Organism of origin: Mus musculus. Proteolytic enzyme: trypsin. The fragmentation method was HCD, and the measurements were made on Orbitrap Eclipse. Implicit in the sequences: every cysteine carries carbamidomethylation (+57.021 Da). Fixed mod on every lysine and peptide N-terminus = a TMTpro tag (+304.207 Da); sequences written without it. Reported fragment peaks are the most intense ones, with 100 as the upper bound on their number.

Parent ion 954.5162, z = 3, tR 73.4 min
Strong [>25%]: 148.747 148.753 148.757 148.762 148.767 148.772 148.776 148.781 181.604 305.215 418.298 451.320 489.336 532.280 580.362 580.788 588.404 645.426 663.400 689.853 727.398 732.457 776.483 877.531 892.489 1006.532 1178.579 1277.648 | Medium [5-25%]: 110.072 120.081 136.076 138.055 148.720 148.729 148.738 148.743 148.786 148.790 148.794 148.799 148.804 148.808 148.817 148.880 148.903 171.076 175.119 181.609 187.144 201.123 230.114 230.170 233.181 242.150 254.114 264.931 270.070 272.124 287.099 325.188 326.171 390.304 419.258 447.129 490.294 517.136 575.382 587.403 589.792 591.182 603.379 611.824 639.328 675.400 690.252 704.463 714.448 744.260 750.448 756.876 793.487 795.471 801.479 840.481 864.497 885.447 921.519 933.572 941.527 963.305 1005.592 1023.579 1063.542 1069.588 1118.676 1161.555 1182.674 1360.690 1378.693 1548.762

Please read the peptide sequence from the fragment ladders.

The neutral mass calculated from the precursor m/z 954.5162 and charge 3+ is 2860.527 Da.

The y ions, taken from the C-terminus, build up from water plus a proton (19.018):
y1 451.320: +432.302 = K(+304.21)
y2 580.362: +129.042 = E
y3 727.398: +147.036 = M(+15.99)
y4 840.481: +113.083 = L/I
y5 941.527: +101.046 = T
y6 1069.588: +128.061 = Q
y7 1182.674: +113.086 = L/I
Remainder from the last y ion to MH+: 1678.86 = a gap, left open

Stepping through the b ions from the N-terminus, beginning from a proton (1.007):
b1 418.298: +417.291 = L/I with the terminal +304.21
b2 489.336: +71.038 = A
b3 588.404: +99.068 = V
b4 645.426: +57.022 = G
b5 732.457: +87.031 = S
b6 892.489: +160.032 = C(+57.02)
b7 1006.532: +114.043 = N
b9 1178.579: +172.047 = possibly D + G
b10 1277.648: +99.069 = V
b11 1378.693: +101.045 = T

Across the two ladders, b 1378.693 to the complement of y 1182.674: 301.17 = a gap, left open

From these steps alone: LAVGSCN(172.047 Da)VT(301.17 Da)LQTLM[Oxidation]EK. Read L as L or I.

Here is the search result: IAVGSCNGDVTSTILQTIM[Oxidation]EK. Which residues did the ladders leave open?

172.047: GD, 172.048 by calculation
301.17: STI, 301.164 by calculation
The peptide's calculated mass is 2860.517 Da.

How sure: firm
Matched peaks: 272.12 internal GDV, 287.10 internal NGD, 305.22 whole tag, 390.30 a1, 418.30 b1, 447.13 internal CNGD, 451.32 y1, 489.34 b2, 580.36 y2, 588.40 b3, 645.43 b4, 663.40 y3-CH4SO, 704.46 a5, 714.45 b5-H2O, 727.40 y3, 732.46 b5, 776.48 y4-CH4SO, 840.48 y4, 864.50 a6, 877.53 y5-CH4SO, 892.49 b6, 941.53 y5, 1005.59 y6-CH4SO, 1006.53 b7, 1069.59 y6, 1118.68 y7-CH4SO, 1161.56 b9-NH3, 1178.58 b9, 1182.67 y7, 1277.65 b10, 1360.69 b11-H2O, 1378.69 b11, 1548.76 b13-H2O